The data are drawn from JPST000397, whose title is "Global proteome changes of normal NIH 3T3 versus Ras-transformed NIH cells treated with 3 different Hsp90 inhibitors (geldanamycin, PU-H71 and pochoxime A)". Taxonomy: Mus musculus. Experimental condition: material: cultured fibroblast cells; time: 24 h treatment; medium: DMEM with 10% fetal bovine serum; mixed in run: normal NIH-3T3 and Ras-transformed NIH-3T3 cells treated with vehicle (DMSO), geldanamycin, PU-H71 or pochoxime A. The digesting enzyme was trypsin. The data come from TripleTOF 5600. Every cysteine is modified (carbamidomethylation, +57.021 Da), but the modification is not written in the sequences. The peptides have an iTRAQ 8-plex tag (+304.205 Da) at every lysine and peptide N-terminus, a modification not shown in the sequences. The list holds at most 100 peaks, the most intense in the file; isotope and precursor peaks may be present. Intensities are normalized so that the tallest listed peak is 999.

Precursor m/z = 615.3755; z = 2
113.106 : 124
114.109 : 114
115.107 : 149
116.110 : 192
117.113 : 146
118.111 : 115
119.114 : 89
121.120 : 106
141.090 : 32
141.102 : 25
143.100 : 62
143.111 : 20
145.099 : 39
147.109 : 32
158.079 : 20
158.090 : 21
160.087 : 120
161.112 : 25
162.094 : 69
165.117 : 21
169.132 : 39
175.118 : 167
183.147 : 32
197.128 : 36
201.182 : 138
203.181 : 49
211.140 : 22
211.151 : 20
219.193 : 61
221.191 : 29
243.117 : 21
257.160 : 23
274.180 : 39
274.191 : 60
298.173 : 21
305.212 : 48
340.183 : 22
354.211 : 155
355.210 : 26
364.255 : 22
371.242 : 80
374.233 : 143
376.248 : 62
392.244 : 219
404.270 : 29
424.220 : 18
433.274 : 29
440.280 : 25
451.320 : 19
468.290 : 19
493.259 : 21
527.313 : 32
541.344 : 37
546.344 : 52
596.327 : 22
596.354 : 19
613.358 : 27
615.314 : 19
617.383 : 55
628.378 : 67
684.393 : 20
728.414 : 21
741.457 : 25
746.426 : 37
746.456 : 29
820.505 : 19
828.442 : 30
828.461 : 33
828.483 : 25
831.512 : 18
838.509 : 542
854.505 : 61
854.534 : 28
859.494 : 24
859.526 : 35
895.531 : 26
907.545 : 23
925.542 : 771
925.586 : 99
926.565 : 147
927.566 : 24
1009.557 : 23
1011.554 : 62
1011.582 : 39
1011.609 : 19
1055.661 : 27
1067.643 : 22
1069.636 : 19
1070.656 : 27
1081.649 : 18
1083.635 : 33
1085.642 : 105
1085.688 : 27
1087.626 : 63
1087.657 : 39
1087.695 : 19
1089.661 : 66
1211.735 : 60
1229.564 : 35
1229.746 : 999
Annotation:
reporter: 113.106
reporter: 114.109
reporter: 115.107
reporter: 116.110
reporter: 117.113
reporter: 118.111
reporter: 119.114
reporter: 121.120
y1-NH3+: 158.090
y1+: 175.118
y2-NH3+: 257.160
y2+: 274.191
int PLS: 298.173
tag ion: 305.212
y3-NH3+: 354.211
a1+: 364.255
y3+: 371.242
b1+: 392.244
y5+: 541.344
y6+: 628.378
b5-H2O+: 728.414
y7+: 741.457
b5+: 746.426
y8-H2O+: 820.505
y8+: 838.509
b6+: 859.526
b8+: 1055.661
parent+: 1229.746
Match: SPLSGIPVR
Estimated probability: 99%
Molecular formula: C48[13C]7H96N15[15N]O15
Calculated mass: 1228.7446 Da
Backbone bonds with an ion: 8 of 8
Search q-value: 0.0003
Protein's organism: Mus musculus